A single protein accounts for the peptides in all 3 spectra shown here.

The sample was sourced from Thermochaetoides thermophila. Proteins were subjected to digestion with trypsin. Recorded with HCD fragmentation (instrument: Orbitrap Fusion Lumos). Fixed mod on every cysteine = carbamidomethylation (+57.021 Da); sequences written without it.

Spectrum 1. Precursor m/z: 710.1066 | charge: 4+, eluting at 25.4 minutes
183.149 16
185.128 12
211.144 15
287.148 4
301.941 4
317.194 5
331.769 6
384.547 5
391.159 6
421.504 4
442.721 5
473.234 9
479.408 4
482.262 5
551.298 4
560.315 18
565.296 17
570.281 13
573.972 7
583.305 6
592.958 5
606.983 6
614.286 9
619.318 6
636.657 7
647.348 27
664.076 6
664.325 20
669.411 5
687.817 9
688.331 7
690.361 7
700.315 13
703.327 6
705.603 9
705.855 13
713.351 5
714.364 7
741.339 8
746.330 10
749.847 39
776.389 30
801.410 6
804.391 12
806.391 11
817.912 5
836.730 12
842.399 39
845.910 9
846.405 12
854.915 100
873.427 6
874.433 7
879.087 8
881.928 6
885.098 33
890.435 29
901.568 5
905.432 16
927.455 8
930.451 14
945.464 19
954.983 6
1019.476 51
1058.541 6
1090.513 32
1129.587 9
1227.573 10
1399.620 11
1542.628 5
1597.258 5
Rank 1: AIKNGTDTEKAPIVGDHANEESGSVAAR
Posterior probability: 0.99
Annotated peaks:
183.149,PI-CO internal
185.128,b2
211.144,PI internal
317.194,y3
482.262,PIVGD internal
560.315,y6
565.296,b11++
570.281,y17+++
583.305,b17+++
606.983,b18+++
614.286,y12++
619.318,PIVGDH internal
636.657,y19+++
647.348,y7
664.076,y26++++
700.315,y14++
705.603,precursor-H2O++++
705.855,precursor-NH3++++
713.351,y21+++
741.339,y15-NH3++
749.847,y15++
776.389,y8
801.410,b8
804.391,y24+++
806.391,y16++
842.399,y25+++
845.910,y17-H2O++
846.405,y17-NH3++
854.915,y17++
881.928,y18-NH3++
885.098,y26+++
890.435,y18++
905.432,y9
930.451,b9
1019.476,y10
1058.541,b10
1090.513,y11
1129.587,b11
1227.573,y12
1399.620,y14

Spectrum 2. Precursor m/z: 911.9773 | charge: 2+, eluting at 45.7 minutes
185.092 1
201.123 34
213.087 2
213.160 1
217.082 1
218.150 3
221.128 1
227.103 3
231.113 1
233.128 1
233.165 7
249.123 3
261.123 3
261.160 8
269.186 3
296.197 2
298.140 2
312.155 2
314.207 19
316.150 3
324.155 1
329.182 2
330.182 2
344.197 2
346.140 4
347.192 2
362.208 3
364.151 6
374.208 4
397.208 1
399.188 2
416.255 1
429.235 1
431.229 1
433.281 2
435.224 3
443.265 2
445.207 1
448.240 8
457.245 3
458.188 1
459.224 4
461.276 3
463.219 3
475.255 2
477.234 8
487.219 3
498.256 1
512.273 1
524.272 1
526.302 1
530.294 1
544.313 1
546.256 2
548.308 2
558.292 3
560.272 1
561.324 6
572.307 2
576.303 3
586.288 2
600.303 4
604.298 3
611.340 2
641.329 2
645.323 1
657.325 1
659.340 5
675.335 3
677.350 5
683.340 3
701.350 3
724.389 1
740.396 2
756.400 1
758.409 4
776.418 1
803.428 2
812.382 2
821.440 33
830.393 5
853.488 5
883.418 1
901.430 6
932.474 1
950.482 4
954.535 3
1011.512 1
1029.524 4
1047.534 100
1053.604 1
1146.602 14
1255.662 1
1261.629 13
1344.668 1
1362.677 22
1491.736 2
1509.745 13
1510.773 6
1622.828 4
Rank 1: TVLFTDVPEPYLTEAK
Posterior probability: 0.99
Annotated peaks:
201.123,b2
213.160,VL internal
217.082,TD internal
218.150,y2
221.128,FT-CO internal
227.103,PE internal
231.113,FT-H2O internal
233.128,PY-CO internal
233.165,LF-CO internal
249.123,FT internal
261.123,PY internal
261.160,LF internal
296.197,b3-H2O
298.140,TDV-H2O internal
312.155,DVP internal
314.207,b3
316.150,TDV internal
324.155,PEP internal
329.182,y3-H2O
344.197,LFT-H2O internal
346.140,FTD-H2O internal
347.192,y3
362.208,LFT internal
364.151,FTD internal
374.208,PYL internal
433.281,a4
443.265,b4-H2O
448.240,y4
461.276,b4
463.219,FTDV internal
475.255,PYLT internal
477.234,LFTD internal
487.219,PEPY internal
524.272,y9++
544.313,b5-H2O
561.324,y5
600.303,PEPYL internal
604.298,PYLTE internal
659.340,b6-H2O
675.335,PYLTEA internal
677.350,b6
701.350,PEPYLT internal
724.389,y6
758.409,b7-H2O
776.418,b7
803.428,y7-H2O
821.440,y7
932.474,y8-H2O
950.482,y8
1029.524,y9-H2O
1047.534,y9
1146.602,y10
1261.629,y11
1344.668,y12-H2O
1362.677,y12
1491.736,y13-H2O
1509.745,y13
1622.828,y14

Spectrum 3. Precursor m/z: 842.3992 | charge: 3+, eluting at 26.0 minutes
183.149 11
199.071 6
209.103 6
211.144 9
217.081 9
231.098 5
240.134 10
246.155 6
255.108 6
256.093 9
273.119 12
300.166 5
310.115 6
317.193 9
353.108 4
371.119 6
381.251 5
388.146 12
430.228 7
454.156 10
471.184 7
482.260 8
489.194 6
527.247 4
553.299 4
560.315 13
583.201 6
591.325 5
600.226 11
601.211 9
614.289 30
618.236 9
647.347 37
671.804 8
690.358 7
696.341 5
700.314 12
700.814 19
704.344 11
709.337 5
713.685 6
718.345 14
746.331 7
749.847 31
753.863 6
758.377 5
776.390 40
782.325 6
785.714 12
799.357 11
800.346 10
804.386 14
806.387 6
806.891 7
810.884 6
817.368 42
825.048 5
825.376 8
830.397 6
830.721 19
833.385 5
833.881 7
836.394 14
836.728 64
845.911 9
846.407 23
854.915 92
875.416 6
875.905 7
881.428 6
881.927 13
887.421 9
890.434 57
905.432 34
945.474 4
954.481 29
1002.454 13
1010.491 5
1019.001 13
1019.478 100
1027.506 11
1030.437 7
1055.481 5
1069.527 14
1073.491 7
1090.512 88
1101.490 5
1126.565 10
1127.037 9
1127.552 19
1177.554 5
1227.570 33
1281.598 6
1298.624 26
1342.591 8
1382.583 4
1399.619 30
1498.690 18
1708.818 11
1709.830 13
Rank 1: NGTDTEKAPIVGDHANEESGSVAAR
Posterior probability: 0.99
Annotated peaks:
183.149,PI-CO internal
199.071,TD-H2O internal
209.103,HA internal
211.144,PI internal
217.081,TD internal
231.098,TE internal
246.155,y2
255.108,b3-H2O
256.093,b3-NH3
273.119,b3
300.166,y3-NH3
310.115,GDH internal
317.193,y3
371.119,b4-NH3
381.251,APIV internal
388.146,b4
430.228,TEKA internal
471.184,b5-H2O
482.260,PIVGD internal
489.194,b5
560.315,y6
600.226,b6-H2O
601.211,b6-NH3
614.289,y12++
618.236,b6
647.347,y7
671.804,y13++
700.314,y14++
700.814,y14++ isotope
709.337,b14-H2O++
718.345,b14++
746.331,b7
749.847,y15++
753.863,b15++
758.377,y8-H2O
776.390,y8
799.357,b8-H2O
800.346,b8-NH3
804.386,y24+++
806.387,y16++
806.891,y16++ isotope
810.884,b16++
817.368,b8
836.394,precursor-H2O+++
836.728,precursor-NH3+++
845.911,y17-H2O++
846.407,y17-NH3++
854.915,y17++
881.428,y18-H2O++
881.927,y18-NH3++
887.421,y9-H2O
890.434,y18++
905.432,y9
945.474,y19-H2O++
954.481,y19++
1002.454,y10-NH3
1019.001,y20++
1019.478,y10
1027.506,b10
1069.527,y21++
1073.491,y11-NH3
1090.512,y11
1126.565,b11
1127.037,y22++
1177.554,y23++
1227.570,y12
1281.598,b13-NH3
1298.624,b13
1342.591,y13
1382.583,y14-NH3
1399.619,y14
1498.690,y15
1708.818,y17
1709.830,y17 isotope

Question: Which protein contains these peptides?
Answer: Putative phosphate metabolism protein (CTHT_0037950, G0S887, Chaetomium thermophilum).

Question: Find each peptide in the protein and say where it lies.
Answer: TVLFTDVPEPYLTEAK (191-206), AIKNGTDTEKAPIVGDHANEESGSVAAR (259-286), NGTDTEKAPIVGDHANEESGSVAAR (262-286).

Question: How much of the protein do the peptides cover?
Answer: That is 44 of 874 residues, so 5%.